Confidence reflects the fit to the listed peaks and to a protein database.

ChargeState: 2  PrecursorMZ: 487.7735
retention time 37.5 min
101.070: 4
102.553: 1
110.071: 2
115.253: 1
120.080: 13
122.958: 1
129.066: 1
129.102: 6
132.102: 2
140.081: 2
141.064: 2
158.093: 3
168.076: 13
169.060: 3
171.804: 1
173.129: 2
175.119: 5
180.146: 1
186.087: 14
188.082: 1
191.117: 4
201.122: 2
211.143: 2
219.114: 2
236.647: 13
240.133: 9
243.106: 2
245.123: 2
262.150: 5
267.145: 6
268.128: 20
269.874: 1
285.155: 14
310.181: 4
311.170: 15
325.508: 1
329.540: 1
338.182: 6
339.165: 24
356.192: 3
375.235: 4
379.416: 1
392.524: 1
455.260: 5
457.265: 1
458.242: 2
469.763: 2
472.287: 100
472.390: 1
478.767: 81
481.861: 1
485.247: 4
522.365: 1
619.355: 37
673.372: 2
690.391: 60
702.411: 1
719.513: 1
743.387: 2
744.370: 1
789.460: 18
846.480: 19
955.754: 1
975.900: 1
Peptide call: QGVAFPISR (0.99)
PTMs: none
Precursor mass error: -2.1 ppm
Explained intensity: 88%
Bonds covered: 8 of 8
Source protein: Twinfilin-1 (TWF1, Q12792)
Species: Homo sapiens
Order taken from the database: none
Marked peaks:
101.07,a1
120.08,immonium F
158.09,a2
168.08,b2-H2O
169.06,b2-NH3
173.13,int IS-CO
175.12,y1
186.09,b2
191.12,int AF-CO
201.12,int IS
211.14,int PI
219.11,int AF
236.65,y4++
245.12,y2-NH3
262.15,y2
267.15,b3-H2O
268.13,b3-NH3
285.16,b3
310.18,y5++
338.18,b4-H2O
339.17,b4-NH3
356.19,b4
375.24,y3
455.26,y4-NH3
472.29,y4
478.77,p-H2O++
485.25,b5-H2O
619.36,y5
673.37,y6-NH3
690.39,y6
789.46,y7
846.48,y8

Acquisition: Sample from Homo sapiens. MS/MS fragmentation: HCD.